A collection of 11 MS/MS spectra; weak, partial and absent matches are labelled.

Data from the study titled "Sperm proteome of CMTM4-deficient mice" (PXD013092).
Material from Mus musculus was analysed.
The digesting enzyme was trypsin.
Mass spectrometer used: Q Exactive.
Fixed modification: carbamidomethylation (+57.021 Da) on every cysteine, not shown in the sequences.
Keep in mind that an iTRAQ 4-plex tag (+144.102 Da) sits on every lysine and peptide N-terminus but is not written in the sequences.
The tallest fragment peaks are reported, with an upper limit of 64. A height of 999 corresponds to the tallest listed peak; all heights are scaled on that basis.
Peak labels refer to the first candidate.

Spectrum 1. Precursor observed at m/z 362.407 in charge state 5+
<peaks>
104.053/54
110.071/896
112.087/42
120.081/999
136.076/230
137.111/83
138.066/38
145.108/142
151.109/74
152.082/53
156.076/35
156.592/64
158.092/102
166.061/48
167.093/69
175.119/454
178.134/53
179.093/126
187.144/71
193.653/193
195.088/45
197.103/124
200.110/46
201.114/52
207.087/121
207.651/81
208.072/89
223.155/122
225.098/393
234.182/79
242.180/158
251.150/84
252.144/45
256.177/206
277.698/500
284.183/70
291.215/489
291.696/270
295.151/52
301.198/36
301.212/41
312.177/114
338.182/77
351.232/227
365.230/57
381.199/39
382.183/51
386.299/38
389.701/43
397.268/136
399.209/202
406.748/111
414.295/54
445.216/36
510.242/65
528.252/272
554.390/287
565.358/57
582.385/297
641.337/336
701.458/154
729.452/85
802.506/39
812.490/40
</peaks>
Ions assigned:
120.081  imm F
110.071  imm H
175.119  y1
225.098  SH internal
641.337  y5
582.385  b4
554.390  a4
528.252  y4
291.696  b4^2+
256.177  b3^2+
399.209  y3
701.458  a5
145.108  intact tag
397.268  b2-17
197.103  SH-28 internal
223.155  HL-28 internal
207.087  SH-18 internal
312.177  y2
406.748  b6-18^2+
158.092  y1-17
729.452  b5
251.150  HL internal
207.651  b2^2+
338.182  LSH internal
151.109  b1^2+
510.242  y4-18
156.592  y2^2+
565.358  b4-17
365.230  b5^2+
414.295  b2
295.151  y2-17
382.183  y3-17
200.110  y3^2+
389.701  y6^2+
112.087  imm R-17
301.212  b1
812.490  b6-18
381.199  y3-18
386.299  a2
Putative peptide: RLPAFTLSHLESHR
Estimated confidence: almost certain
Molecular formula: C78[13C]3H130N25[15N]O21 | Monoisotopic mass: 1806.9975 Da | Share of listed intensity explained: 70%

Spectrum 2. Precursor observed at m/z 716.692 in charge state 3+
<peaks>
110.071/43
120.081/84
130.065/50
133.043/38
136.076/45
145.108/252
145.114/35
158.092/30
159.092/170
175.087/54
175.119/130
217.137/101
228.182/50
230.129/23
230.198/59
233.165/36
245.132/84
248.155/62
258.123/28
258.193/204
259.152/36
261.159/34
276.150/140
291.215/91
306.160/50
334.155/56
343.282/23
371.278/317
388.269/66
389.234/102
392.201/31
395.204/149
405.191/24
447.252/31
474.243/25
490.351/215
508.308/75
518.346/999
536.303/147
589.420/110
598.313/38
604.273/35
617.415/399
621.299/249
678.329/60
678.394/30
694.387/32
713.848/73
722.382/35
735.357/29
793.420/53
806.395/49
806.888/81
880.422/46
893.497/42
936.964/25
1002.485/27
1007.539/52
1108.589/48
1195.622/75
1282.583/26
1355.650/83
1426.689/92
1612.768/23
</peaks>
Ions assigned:
145.108  intact tag
621.299  y5
159.092  imm W
395.204  y3
536.303  b3
276.150  b1
175.119  y1
389.234  b2
1426.689  y11
120.081  imm F
1355.650  y10
806.888  y12^2+
508.308  a3
1195.622  y9
713.848  y11^2+
248.155  a1
678.329  y10^2+
793.420  b5
1007.539  y7
1108.589  y8
880.422  y13^2+
136.076  imm Y
893.497  y6
133.043  imm C(cam)
598.313  y9^2+
722.382  b4
604.273  y5-17
694.387  a4
447.252  y6^2+
158.092  y1-17
936.964  y14^2+
405.191  FWA internal
1612.768  y12
Putative peptide: MLFWACSTNKPEGYR
Estimated confidence: almost certain
Molecular formula: C91[13C]6H146N24[15N]2O25S2 | Monoisotopic mass: 2147.0536 Da | Share of listed intensity explained: 44%

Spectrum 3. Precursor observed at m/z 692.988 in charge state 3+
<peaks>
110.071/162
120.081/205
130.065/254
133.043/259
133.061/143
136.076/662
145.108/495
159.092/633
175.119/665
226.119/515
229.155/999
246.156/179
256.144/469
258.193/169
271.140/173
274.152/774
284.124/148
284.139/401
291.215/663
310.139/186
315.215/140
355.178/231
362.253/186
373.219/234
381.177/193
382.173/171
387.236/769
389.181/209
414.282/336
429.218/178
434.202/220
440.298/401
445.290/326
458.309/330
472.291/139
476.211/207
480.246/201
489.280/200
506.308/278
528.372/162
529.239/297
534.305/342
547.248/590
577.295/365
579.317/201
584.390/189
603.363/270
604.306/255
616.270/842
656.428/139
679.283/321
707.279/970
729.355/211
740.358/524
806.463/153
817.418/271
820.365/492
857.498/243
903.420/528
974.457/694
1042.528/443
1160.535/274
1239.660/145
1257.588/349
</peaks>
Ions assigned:
707.279  b5
274.152  b1
974.457  y8
175.119  y1
136.076  imm Y
159.092  imm W
547.248  b4
903.420  y7
740.358  y6
145.108  intact tag
820.365  b6
577.295  y5
1257.588  y10
679.283  a5
529.239  b4-18
1160.535  y9
133.043  imm C(cam)
355.178  PWA internal
389.181  b2
476.211  b3
246.156  a1
Putative peptide: EDSACIPWAYYSTVDR
Estimated confidence: almost certain
Molecular formula: C89[13C]3H133N22[15N]O30S | Monoisotopic mass: 2075.9380 Da | Share of listed intensity explained: 43%

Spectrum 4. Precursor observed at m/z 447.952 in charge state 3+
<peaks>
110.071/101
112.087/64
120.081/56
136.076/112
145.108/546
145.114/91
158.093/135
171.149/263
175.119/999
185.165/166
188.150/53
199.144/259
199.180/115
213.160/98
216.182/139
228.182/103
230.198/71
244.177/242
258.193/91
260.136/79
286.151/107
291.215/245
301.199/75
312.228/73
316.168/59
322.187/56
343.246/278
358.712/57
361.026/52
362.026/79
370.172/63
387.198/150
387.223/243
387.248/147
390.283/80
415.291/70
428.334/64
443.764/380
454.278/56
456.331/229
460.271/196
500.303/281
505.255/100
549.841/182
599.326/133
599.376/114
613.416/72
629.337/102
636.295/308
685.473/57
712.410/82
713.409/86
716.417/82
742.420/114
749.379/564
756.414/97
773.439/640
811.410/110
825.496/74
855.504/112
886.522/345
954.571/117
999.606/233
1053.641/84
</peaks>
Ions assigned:
175.119  y1
773.439  y6
145.108  intact tag
443.764  y7^2+
886.522  y7
500.303  y8^2+
343.246  b2
387.223  y6^2+
244.177  b1
999.606  y8
456.331  b3
549.841  y9^2+
185.165  VL-28 internal
387.198  y3
387.248  GGK internal
216.182  a1
158.093  y1-17
213.160  VL internal
756.414  y6-17
716.417  y5
428.334  a3
112.087  imm R-17
370.172  y3-17
358.712  y5^2+
Putative peptide: VVLIGGKPDR
Estimated confidence: almost certain
Molecular formula: C55[13C]6H108N16[15N]2O15 | Monoisotopic mass: 1340.8384 Da | Share of listed intensity explained: 55%

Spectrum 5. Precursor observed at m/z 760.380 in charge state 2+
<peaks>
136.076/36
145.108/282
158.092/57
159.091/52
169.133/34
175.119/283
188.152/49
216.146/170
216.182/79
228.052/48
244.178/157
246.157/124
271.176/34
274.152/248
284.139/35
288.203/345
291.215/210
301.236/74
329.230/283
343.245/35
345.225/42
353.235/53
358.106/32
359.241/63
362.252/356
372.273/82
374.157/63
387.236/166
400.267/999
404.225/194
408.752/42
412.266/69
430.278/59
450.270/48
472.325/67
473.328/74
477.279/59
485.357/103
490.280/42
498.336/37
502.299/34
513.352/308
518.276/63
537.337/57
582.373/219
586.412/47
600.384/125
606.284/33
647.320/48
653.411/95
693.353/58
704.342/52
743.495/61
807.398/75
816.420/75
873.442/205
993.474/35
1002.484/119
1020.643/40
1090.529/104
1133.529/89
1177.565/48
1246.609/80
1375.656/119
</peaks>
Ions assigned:
175.119  y1
145.108  intact tag
274.152  b1
873.442  y8
404.225  y3
387.236  b2
246.157  a1
1002.484  y9
1133.529  y10
1246.609  y11
816.420  y7
518.276  b3
359.241  a2
158.092  y1-17
704.342  b5
647.320  b4
490.280  a3
606.284  y5
Putative peptide: ELMEGPISDQTR
Estimated confidence: almost certain
Molecular formula: C60[13C]3H106N17[15N]O23S | Monoisotopic mass: 1518.7470 Da | Share of listed intensity explained: 30%

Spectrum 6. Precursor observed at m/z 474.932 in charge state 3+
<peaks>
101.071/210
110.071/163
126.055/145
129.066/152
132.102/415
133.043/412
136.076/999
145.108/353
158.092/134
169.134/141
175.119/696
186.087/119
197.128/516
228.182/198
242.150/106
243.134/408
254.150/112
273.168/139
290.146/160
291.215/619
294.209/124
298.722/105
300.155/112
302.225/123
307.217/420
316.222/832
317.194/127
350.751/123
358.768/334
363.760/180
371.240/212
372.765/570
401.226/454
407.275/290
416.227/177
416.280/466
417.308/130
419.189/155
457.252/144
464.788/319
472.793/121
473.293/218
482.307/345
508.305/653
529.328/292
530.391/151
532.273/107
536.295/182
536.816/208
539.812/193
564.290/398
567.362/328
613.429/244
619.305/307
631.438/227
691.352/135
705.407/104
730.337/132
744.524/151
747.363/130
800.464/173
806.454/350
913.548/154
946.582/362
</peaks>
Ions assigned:
316.222  b3^2+
372.765  b4^2+
416.280  b5^2+
307.217  b3-18^2+
132.102  y1
133.043  imm C(cam)
243.134  y2-17
946.582  b6
145.108  intact tag
464.788  b6-18^2+
407.275  b5-18^2+
613.429  b3-18
631.438  b3
101.071  imm Q
363.760  b4-18^2+
744.524  b4
530.391  b2
417.308  b1
300.155  y3-17
242.150  y2-18
Putative peptide: KITISDCGQL
Estimated confidence: almost certain
Molecular formula: C55[13C]6H107N15[15N]2O19S | Monoisotopic mass: 1421.7792 Da | Share of listed intensity explained: 37%

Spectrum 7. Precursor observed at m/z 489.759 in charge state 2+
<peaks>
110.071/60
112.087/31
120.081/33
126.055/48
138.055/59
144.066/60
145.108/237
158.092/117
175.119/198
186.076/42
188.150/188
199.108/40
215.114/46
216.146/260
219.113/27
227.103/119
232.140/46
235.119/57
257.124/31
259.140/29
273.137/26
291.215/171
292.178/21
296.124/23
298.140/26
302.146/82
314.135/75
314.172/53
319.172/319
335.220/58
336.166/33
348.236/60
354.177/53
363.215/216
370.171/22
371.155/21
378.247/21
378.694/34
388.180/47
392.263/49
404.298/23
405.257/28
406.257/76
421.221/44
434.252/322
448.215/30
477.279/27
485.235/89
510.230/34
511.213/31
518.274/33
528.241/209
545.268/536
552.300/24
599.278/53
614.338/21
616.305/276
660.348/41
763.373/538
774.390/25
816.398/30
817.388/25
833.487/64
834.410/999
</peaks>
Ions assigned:
763.373  y7
545.268  y5
434.252  b3
319.172  y3
616.305  y6
216.146  b1
145.108  intact tag
363.215  b2
528.241  y5-17
175.119  y1
188.150  a1
227.103  PE internal
158.092  y1-17
302.146  y3-17
406.257  a3
314.135  PES internal
335.220  a2
599.278  y6-17
215.114  y2-17
232.140  y2
660.348  b5
199.108  PE-28 internal
120.081  imm F
112.087  imm R-17
448.215  y4
219.113  FA internal
298.140  APE internal
273.137  y5^2+
296.124  PES-18 internal
371.155  PESG internal
Putative peptide: AFAPESGR
Estimated confidence: almost certain
Molecular formula: C40[13C]3H67N12[15N]O13 | Monoisotopic mass: 977.5052 Da | Share of listed intensity explained: 64%

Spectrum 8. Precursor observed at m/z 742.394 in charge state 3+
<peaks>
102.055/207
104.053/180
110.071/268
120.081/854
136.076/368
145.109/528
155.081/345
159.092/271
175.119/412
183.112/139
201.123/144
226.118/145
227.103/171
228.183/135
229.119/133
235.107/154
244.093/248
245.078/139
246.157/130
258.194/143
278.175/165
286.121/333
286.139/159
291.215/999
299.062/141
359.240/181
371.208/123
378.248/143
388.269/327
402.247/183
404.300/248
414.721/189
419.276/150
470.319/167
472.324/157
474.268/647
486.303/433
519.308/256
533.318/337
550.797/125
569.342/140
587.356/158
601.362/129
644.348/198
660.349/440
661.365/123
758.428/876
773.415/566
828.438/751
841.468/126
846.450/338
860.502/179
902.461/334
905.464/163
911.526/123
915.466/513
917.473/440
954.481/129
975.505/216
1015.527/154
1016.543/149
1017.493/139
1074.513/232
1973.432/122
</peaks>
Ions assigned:
291.215  y1
758.428  y5
120.081  imm F
828.438  b6-18
474.268  b3
145.109  intact tag
660.349  b4
846.450  b6
533.318  y3
159.092  imm W
975.505  b7-18
102.055  imm E
644.348  y4-17
402.247  y2-17
359.240  b2
104.053  imm M
905.464  y6
235.107  SF internal
419.276  y2
226.118  PQ internal
201.123  ID-28 internal
229.119  ID internal
246.157  b1
841.468  y6-64
371.208  y5-17^2+
Putative peptide: TIDWVSFVEVM(+15.99)PQNQK
Estimated confidence: highly likely
Molecular formula: C95[13C]6H157N23[15N]2O29S | Monoisotopic mass: 2224.1442 Da | Share of listed intensity explained: 49%

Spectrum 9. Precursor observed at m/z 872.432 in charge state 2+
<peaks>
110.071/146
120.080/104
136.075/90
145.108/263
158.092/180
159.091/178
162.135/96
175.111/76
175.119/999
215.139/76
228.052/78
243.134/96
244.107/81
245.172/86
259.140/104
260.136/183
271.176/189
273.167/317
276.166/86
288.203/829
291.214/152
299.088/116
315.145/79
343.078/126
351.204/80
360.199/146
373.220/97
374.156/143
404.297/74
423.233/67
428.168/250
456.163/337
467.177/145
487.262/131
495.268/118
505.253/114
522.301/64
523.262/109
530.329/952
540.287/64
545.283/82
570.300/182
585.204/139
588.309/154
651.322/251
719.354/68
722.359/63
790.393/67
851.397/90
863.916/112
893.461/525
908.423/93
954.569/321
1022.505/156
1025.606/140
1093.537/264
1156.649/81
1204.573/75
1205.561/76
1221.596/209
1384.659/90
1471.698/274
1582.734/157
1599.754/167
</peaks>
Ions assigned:
175.119  y1
893.461  y7
273.167  b1
1471.698  y12
1093.537  y9
145.108  intact tag
651.322  b4
1221.596  y10
158.092  y1-17
159.091  imm W
1022.505  y8
360.199  b2
495.268  a3
505.253  b3-18
863.916  precursor-17^2+
523.262  b3
120.080  imm F
259.140  y2-17
908.423  b7
136.075  imm Y
851.397  b6
1384.659  y11
276.166  y2
245.172  a1
244.107  GW internal
315.145  WQ internal
423.233  y3
522.301  y4
722.359  b5
Putative peptide: QSYQAEGWQVFTR
Estimated confidence: almost certain
Molecular formula: C76[13C]3H114N21[15N]O23 | Monoisotopic mass: 1742.8498 Da | Share of listed intensity explained: 46%

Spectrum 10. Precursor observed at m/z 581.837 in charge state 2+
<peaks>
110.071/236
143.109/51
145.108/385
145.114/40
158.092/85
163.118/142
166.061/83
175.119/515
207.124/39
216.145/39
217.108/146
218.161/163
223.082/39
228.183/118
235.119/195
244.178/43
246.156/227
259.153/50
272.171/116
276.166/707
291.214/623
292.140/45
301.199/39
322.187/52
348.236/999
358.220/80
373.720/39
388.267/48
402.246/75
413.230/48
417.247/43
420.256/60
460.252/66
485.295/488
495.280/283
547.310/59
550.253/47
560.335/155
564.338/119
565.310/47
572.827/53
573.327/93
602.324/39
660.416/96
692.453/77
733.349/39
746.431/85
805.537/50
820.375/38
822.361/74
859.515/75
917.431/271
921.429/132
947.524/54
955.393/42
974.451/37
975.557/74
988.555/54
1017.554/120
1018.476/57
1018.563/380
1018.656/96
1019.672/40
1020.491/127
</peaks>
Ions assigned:
175.119  y1
145.108  intact tag
573.327  precursor-17^2+
158.092  y1-17
746.431  b4
859.515  b5
988.555  b6
947.524  y6
572.827  precursor-18^2+
417.247  y3
216.145  b1
373.720  b4^2+
Putative peptide: AKEELER
Estimated confidence: more likely than not

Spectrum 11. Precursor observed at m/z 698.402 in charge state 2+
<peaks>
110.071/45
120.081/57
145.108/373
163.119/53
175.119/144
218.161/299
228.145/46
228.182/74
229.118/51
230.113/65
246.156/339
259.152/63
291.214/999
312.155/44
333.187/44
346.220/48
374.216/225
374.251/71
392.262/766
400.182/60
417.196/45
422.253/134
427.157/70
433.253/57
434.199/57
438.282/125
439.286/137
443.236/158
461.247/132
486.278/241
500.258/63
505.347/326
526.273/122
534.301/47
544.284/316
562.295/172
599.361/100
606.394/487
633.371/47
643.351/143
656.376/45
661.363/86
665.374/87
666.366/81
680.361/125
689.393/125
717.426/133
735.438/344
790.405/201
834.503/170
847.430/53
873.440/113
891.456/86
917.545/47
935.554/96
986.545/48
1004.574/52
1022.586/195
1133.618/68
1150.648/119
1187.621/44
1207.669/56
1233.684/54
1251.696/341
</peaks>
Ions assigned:
291.214  y1
392.262  y2
606.394  y4
145.108  intact tag
735.438  y5
246.156  b1
505.347  y3
544.284  b4-18
218.161  a1
374.216  b2
790.405  b6
1022.586  y8
562.295  b4
834.503  y6
443.236  b3-18
643.351  b5-18
717.426  y5-18
461.247  b3
689.393  precursor-18^2+
1150.648  y9
873.440  b7-18
935.554  y7
661.363  b5
891.456  b7
374.251  y2-18
1133.618  y9-17
433.253  a3
1004.574  y8-18
229.118  VE internal
346.220  a2
633.371  a5
917.545  y7-18
534.301  a4
417.196  STVE internal
Putative peptide: TQSTVETLTK
Estimated confidence: almost certain
Molecular formula: C54[13C]6H106N14[15N]2O21 | Monoisotopic mass: 1394.7860 Da | Share of listed intensity explained: 72%